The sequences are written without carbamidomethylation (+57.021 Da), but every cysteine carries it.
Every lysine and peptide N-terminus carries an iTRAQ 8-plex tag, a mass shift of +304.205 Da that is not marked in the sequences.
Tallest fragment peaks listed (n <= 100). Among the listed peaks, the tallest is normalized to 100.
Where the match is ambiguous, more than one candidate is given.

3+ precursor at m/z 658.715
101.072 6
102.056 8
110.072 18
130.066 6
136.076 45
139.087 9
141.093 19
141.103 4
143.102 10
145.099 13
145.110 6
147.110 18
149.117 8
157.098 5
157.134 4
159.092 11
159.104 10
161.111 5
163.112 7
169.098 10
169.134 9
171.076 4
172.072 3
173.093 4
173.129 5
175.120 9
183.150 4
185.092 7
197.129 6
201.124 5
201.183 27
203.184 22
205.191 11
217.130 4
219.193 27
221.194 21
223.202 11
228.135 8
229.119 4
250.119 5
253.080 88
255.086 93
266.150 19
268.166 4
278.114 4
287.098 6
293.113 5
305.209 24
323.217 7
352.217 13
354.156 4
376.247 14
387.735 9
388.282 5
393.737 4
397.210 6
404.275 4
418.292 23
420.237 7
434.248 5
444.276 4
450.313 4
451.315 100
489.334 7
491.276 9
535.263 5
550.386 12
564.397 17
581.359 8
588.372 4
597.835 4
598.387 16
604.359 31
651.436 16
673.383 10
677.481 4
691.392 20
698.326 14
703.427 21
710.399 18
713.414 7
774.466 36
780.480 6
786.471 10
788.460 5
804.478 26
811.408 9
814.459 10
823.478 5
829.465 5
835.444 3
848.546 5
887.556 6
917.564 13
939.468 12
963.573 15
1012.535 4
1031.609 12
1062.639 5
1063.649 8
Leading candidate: AIDSLINYETVK (prob. 0.99)
Molecular formula: C75[13C]14H148N20[15N]2O27 | Explained intensity: 26% | Cleavages seen: 11 of 11 | Source protein: Iron-sulfur clusters transporter ABCB7, mitochondrial (C7M84_002097, A0A3R7PWE0) | Residues: 326-337 | Protein's organism: Penaeus vannamei | Stretches of unproven order: none
Peak assignments: 451.32 y1, 550.39 y2, 651.44 y3, 780.48 y4, 376.25 b1, 489.33 b2, 604.36 b3, 691.39 b4, 804.48 b5, 917.56 b6, 1031.61 b7, 673.38 b4-H2O, 786.47 b5-H2O, 102.06 E immonium, 136.08 Y immonium

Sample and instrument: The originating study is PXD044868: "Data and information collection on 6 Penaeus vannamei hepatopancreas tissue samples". The biological source of the sample is Penaeus vannamei. Sample conditions: material: hepatopancreas; treatment: white spot syndrome virus infection; time: 12 h post infection. The enzyme used for digestion was trypsin. Measurements were performed with Q Exactive HF as the instrument.